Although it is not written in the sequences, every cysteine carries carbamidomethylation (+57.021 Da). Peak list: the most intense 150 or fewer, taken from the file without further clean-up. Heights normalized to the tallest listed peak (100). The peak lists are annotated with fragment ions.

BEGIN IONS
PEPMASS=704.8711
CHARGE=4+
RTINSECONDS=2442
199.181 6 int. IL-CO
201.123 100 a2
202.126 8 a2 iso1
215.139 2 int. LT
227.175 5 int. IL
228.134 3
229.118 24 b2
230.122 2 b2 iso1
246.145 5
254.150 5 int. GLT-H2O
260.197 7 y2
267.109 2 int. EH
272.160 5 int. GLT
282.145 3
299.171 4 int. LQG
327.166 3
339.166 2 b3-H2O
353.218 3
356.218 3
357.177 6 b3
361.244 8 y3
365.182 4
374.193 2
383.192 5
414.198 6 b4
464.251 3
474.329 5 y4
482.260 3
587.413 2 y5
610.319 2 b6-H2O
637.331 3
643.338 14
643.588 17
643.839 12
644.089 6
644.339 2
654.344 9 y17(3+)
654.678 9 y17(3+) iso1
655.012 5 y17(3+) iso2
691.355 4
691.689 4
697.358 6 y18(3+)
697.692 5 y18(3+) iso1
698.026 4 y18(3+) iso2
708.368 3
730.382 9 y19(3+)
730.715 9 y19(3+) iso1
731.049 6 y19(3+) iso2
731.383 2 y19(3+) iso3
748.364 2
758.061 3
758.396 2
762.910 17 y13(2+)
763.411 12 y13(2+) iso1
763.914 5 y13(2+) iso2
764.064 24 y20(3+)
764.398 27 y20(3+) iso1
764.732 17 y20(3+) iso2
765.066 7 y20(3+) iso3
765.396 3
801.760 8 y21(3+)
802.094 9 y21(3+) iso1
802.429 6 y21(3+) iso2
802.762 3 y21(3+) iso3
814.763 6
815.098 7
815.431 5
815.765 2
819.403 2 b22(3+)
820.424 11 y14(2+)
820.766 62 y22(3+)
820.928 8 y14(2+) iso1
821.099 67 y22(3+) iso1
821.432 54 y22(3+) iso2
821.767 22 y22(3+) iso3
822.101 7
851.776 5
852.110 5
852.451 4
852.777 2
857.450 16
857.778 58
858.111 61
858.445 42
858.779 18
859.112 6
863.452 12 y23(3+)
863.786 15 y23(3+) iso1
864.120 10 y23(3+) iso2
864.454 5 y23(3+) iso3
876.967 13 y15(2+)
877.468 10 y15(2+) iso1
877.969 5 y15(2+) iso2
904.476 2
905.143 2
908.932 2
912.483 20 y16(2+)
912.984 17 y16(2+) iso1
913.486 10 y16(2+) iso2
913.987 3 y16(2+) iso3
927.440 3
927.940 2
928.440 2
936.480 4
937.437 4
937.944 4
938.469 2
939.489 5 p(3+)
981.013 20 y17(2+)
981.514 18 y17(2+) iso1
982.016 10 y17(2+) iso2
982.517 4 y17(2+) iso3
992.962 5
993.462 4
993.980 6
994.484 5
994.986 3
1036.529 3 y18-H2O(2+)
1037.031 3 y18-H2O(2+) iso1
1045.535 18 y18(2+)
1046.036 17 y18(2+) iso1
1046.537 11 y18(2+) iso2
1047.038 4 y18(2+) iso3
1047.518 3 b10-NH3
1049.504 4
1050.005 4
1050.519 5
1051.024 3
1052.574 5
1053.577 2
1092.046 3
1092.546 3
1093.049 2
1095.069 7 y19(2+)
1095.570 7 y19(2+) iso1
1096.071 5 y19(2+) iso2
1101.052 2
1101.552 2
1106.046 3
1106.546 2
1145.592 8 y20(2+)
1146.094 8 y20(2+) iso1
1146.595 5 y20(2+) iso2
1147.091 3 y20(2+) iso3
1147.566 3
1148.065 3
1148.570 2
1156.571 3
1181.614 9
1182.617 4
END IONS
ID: DLQGLTVEHAIDSFREGETMILTLK
Reliability: 0.99
Mods: none
Formula: C123H202N32O41S
Mass error: +4.5 ppm
Cleavages seen: 15 of 24
Protein match: U4/U6.U5 tri-snRNP-associated protein 1 (SART1, O43290)
Species: Homo sapiens
Neutral mass: 2815.455 Da

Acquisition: This sample is of Homo sapiens origin. Experimental condition: strain: HEK293T; material: cells; treatment: MAGED2 wild type bait; genotype: MAGED2 wild type. The proteins were cleaved with trypsin. Fragmentation was done with HCD.